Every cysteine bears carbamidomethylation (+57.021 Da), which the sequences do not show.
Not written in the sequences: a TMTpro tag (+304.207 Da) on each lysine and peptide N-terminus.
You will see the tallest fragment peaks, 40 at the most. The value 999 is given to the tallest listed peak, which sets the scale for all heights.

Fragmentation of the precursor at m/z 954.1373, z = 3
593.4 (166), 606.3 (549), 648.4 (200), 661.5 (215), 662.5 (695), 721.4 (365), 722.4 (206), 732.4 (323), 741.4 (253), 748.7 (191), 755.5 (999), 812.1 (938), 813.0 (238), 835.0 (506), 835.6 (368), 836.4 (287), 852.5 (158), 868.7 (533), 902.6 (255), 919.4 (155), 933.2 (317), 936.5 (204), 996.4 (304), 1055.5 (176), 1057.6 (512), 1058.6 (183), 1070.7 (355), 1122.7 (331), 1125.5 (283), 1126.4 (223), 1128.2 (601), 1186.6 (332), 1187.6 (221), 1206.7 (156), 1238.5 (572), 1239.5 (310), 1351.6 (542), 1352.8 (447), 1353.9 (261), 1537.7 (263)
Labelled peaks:
m/z 606.3: y5
m/z 721.4: y6
m/z 836.4: y7
m/z 996.4: y8
m/z 1125.5: y9
m/z 1238.5: y10
m/z 1351.6: y11
m/z 1537.7: y12
m/z 902.6: y14²⁺
m/z 661.5: b3
m/z 732.4: b4
m/z 1057.6: b7
m/z 1186.6: b8
m/z 662.5: b9²⁺
m/z 755.5: b10²⁺
m/z 812.1: b11²⁺
m/z 868.7: b12²⁺
m/z 933.2: b13²⁺
m/z 1070.7: b15²⁺
m/z 1128.2: b16²⁺
m/z 722.4: y6 isotope
m/z 1058.6: b7 isotope
m/z 1126.4: y9 isotope
m/z 1187.6: b8 isotope
m/z 1239.5: y10 isotope
m/z 1352.8: y11 isotope
Sequence: VQEAPIDEHWIIECN(+0.98)DGVFQR - 98%
Modifications: deamidation on N15 | Molecular formula: C120[13C]7H191N31[15N]2O40S | Monoisotopic mass: 2859.3822 Da | Mass error: +2.7 ppm | Matched intensity: 76% | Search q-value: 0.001 | Organism: Homo sapiens | Observed mass: 2859.390 Da | Order not fixed by the main ion series: V1-E3, P5-D7, G17-R21

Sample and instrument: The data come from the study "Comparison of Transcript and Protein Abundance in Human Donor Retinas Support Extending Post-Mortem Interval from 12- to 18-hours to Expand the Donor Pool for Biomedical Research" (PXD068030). Taxonomy: Homo sapiens. The sample: material: retina (macular punch inferior to fovea); mixed in multiplex: post-mortem interval 12 h and 18 h, 7 donors; fraction: high pH fraction 20% acetonitrile. The protein sample was treated with trypsin for digestion. The spectra come from Orbitrap Eclipse, and fragmentation was by CID. The fragment scans are low resolution (about ±0.5 m/z).